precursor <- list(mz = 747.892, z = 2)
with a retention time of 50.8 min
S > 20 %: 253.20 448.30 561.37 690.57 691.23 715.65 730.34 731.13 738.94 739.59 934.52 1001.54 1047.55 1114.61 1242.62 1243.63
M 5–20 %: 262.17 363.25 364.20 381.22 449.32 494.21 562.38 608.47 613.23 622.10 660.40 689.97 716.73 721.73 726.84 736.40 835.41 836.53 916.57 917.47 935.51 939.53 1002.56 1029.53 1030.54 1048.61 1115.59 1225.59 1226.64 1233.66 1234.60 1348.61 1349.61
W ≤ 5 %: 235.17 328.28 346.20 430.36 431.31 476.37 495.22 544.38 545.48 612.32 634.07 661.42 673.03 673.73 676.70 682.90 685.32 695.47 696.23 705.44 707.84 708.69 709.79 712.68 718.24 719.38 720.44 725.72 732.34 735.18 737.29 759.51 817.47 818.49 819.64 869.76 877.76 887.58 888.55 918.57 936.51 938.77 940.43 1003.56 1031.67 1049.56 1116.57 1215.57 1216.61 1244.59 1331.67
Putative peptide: DHQLNQVVIWDK (confidence 99%)
Monoisotopic mass: 1493.7627 Da
Matched intensity: 63%
Bond coverage: 11 of 11
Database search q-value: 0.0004
Ion assignments: 235.17 = b2-18, 253.20 = b2, 262.17 = y2, 363.25 = b3-18, 381.22 = b3, 448.30 = y3, 449.32 = y3 isotope, 494.21 = b4, 495.22 = b4 isotope, 544.38 = y4-17, 561.37 = y4, 562.38 = y4 isotope, 660.40 = y5, 661.42 = y5 isotope, 690.57 = y11^2, 719.38 = b6-17, 736.40 = b6, 737.29 = b6 isotope, 738.94 = parent-18^2, 759.51 = y6, 817.47 = b7-18, 818.49 = b7-17, 835.41 = b7, 836.53 = b7 isotope, 887.58 = y7, 888.55 = y7 isotope, 916.57 = b8-18, 917.47 = b8-17, 918.57 = b8-17 isotope, 934.52 = b8, 935.51 = b8 isotope, 1001.54 = y8, 1002.56 = y8 isotope, 1029.53 = b9-18, 1047.55 = b9, 1048.61 = b9 isotope, 1114.61 = y9, 1115.59 = y9 isotope, 1215.57 = b10-18, 1216.61 = b10-17, 1225.59 = y10-17, 1226.64 = y10-17 isotope, 1233.66 = b10, 1234.60 = b10 isotope, 1242.62 = y10, 1243.63 = y10 isotope, 1331.67 = b11-17, 1348.61 = b11, 1349.61 = b11 isotope

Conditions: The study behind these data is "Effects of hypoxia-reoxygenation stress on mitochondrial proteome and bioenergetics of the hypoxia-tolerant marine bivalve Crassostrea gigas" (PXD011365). The sample was taken from Magallana gigas. Conditions of this sample: material: gill mitochondria. The peptides result from digestion with trypsin. Fragmentation method: CID. Fragment tolerance: 0.5 m/z.